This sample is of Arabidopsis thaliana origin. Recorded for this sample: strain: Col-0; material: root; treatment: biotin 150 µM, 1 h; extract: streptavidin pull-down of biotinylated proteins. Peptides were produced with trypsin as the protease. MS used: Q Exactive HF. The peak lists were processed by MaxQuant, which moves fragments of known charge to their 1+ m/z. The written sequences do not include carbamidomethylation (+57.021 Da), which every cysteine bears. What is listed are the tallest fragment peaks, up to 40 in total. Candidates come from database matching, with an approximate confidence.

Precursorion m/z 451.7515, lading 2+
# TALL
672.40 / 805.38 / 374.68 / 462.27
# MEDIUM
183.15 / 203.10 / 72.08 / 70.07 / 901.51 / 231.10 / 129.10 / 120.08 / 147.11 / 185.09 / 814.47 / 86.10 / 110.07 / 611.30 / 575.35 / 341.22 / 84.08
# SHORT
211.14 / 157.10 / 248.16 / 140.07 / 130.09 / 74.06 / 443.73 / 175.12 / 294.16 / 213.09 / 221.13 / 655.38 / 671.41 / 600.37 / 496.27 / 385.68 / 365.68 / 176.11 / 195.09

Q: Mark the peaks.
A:
mz,ion
175.12,y1
462.27,y4
575.35,y5
672.40,y6
231.10,b2
655.38,y6-NH3
213.09,b2-H2O
203.10,a2
183.15,int(PI-CO)
211.14,int(PI)
70.07,imm. P
72.08,imm. V
74.06,imm. T
86.10,imm. L/I

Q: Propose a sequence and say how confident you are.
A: ETPISVTR - probable, 95%

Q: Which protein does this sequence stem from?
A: Topless-related protein 3 (TPR3, Q84JM4), residues 405 to 412 (other genes whose proteins hold it: 3).

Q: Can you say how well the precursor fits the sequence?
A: Computed m/z 451.7507, giving +1.7 ppm error.

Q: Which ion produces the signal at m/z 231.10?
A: The peak at m/z 231.10 is b2: the first 2 residues (ET), charge 1+.